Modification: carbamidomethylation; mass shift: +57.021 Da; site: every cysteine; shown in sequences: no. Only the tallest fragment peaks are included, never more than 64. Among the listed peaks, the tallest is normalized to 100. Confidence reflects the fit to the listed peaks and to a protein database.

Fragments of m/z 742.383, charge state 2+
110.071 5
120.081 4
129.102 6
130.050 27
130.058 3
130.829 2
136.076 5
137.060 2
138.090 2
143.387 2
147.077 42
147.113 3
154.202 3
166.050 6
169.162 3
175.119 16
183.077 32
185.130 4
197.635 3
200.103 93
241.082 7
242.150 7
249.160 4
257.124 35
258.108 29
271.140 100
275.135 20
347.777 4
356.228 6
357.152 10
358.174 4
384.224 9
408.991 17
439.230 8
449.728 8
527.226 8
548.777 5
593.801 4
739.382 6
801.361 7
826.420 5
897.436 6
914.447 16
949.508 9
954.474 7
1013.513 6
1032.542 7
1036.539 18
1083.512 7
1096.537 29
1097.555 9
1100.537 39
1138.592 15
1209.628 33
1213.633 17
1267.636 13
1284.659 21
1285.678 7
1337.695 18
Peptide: AQAISVLHEM[Oxidation]IQQ, probability 99%
PTMs: oxidation on M10; Elemental formula: C63H106N18O21S; Calculated monoisotopic mass: 1482.7501 Da; Intensity explained: 78%; Bond coverage: 10 of 12; Neutral mass: 1482.751 Da; Order not shown by the fragments: A1-Q2, H8-E9
Peaks accounted for:
- Imm-H, 110.071
- y1-NH3, 130.050
- y1, 147.077
- b2-NH3, 183.077
- int(AI), 185.130
- b2, 200.103
- int(IQ), 242.150
- y2-H2O, 257.124
- y2-NH3, 258.108
- b3, 271.140
- y2, 275.135
- a4, 356.228
- b4, 384.224
- int(LHEM[Oxidation]), 527.226
- b10²⁺, 548.777
- y6, 801.361
- y7, 914.447
- b9, 949.508
- y8, 1013.513
- b10-CH4SO, 1032.542
- y9-CH4SO, 1036.539
- y9-NH3, 1083.512
- b10, 1096.537
- y9, 1100.537
- b11, 1209.628
- y10, 1213.633
- y11-NH3, 1267.636
- y11, 1284.659
- b12, 1337.695

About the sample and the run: The sample was sourced from Homo sapiens. Fragmentation: HCD.